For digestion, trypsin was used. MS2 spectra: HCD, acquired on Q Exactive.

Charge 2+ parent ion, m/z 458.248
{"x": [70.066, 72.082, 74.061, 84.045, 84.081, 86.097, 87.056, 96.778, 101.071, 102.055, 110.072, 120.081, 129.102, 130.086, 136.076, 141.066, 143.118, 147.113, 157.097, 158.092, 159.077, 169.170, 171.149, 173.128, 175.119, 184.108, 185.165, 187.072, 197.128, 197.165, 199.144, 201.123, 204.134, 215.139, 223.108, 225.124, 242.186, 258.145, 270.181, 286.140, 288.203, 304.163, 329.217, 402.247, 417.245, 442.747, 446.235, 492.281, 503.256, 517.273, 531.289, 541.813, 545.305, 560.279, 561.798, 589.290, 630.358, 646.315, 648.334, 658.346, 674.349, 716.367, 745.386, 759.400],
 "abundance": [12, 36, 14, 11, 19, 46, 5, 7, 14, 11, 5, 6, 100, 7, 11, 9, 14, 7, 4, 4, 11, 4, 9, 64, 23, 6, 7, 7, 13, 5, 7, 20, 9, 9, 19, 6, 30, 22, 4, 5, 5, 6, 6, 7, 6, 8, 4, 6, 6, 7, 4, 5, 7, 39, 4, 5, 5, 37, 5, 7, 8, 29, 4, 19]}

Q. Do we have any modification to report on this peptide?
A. Yes: carbamidomethylation on the N-terminus.

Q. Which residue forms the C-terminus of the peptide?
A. It is arginine (R).

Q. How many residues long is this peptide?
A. It has 7 residues.

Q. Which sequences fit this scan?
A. [Carbamidomethyl]-VLEDNLR (highly likely)

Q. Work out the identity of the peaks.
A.
- 72.082: immonium V
- 84.045: immonium E-18
- 86.097: immonium L/I
- 87.056: immonium N
- 102.055: immonium E
- 129.102: a1
- 157.097: b1
- 158.092: y1-17
- 175.119: y1
- 242.186: a2
- 270.181: b2
- 288.203: y2
- 402.247: y3
- 517.273: y4
- 646.315: y5
- 759.400: y6

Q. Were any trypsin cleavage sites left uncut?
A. There are none.

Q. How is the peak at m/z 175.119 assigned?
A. Ion y1 is the peak at m/z 175.119: the last residue (R), charge 1+.

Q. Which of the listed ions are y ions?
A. y1, y2, y3, y4, y5 and y6.